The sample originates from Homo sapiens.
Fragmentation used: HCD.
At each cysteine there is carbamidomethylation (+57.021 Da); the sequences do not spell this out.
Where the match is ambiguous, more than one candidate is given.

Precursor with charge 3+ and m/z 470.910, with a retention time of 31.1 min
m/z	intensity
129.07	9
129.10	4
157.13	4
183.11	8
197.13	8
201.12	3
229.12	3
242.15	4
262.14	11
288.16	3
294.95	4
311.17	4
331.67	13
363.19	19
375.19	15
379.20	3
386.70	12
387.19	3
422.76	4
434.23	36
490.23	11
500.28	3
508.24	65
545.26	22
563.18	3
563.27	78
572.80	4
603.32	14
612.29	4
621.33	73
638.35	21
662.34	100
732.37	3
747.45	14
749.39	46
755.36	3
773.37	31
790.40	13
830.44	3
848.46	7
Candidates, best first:
1. KSYEIQVEATDK: 0.99
Calculated mass: 1409.7038 Da
Bonds covered: 8 of 11
Organism: Homo sapiens
Explained peaks: 129.10 is y1-H2O; 201.12 is int(VE-CO); 229.12 is int(VE); 242.15 is int(IQ); 262.14 is y2; 311.17 is b5^2; 331.67 is y6^2; 363.19 is y3; 375.19 is b6^2; 379.20 is b3; 386.70 is y7-H2O^2; 387.19 is y7-NH3^2; 434.23 is y4; 490.23 is b4-H2O; 508.24 is b4; 545.26 is y5-H2O; 563.27 is y5; 603.32 is b5-H2O; 621.33 is b5; 662.34 is y6; 732.37 is b6-NH3; 749.39 is b6; 773.37 is y7-NH3; 790.40 is y7; 830.44 is b7-H2O; 848.46 is b7